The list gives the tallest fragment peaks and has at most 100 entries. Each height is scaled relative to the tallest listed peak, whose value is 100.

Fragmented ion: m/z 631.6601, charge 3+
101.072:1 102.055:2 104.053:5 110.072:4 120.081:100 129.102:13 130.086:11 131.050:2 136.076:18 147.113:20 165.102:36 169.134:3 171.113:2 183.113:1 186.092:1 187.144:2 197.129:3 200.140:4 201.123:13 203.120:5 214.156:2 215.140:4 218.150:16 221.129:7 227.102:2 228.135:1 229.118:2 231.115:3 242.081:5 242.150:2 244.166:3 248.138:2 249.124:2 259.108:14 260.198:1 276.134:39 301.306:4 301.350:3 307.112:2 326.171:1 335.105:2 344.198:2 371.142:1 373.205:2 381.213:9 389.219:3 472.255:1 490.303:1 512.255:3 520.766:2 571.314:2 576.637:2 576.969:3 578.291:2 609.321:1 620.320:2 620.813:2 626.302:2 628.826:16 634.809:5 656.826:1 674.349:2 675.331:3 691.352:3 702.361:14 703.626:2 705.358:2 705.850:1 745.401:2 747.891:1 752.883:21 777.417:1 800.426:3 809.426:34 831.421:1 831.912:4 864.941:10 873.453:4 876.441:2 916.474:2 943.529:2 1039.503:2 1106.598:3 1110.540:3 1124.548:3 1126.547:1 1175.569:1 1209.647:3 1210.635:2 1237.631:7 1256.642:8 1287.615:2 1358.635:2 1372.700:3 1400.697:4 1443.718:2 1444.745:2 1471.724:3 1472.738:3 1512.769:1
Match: FQLTFPLRTNYMYAK
Estimated confidence: secure, 99%
Alternatives: -
Modifications: none
Monoisotopic mass: 1891.9655 Da
Error: -3.7 ppm
Explained intensity: 66%
Bonds covered: 9 of 14
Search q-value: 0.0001
From protein: Neuronal pentraxin-1 (Nptx1, Q62443)
Residues: 228-242
Taxon: Mus musculus
Observed mass: 1891.958 Da
Annotation:
* 101.072 = imm(Q)
* 104.053 = imm(M)
* 120.081 = imm(F)
* 129.102 = y(1)-H2O
* 130.086 = y(1)-NH3
* 136.076 = imm(Y)
* 147.113 = y(1)
* 187.144 = internal LT-CO
* 197.129 = internal LT-H2O
* 200.140 = y(2)-H2O
* 201.123 = y(2)-NH3
* 214.156 = internal QL-CO
* 215.140 = internal LT
* 218.150 = y(2)
* 221.129 = internal TF-CO
* 242.150 = internal QL
* 248.138 = a(2)
* 249.124 = internal TF
* 259.108 = b(2)-NH3
* 276.134 = b(2)
* 381.213 = y(3)
* 389.219 = b(3)
* 472.255 = b(4)-H2O
* 512.255 = y(4)
* 628.826 = y(10)++
* 702.361 = y(11)++
* 745.401 = internal PLRTNY
* 752.883 = y(12)++
* 800.426 = y(13)-H2O++
* 809.426 = y(13)++
* 873.453 = y(14)++
* 1256.642 = y(10)
* 1512.769 = b(12)

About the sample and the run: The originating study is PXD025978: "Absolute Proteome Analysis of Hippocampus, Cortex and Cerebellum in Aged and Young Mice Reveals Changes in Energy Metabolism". The sample material stems from Mus musculus. Sample details: strain: C57BL/10J; extract: SDS lysate, MED FASP LysC and trypsin digest. Digest: trypsin. Mass spectrometer: Q Exactive HF. Fragmentation method: HCD.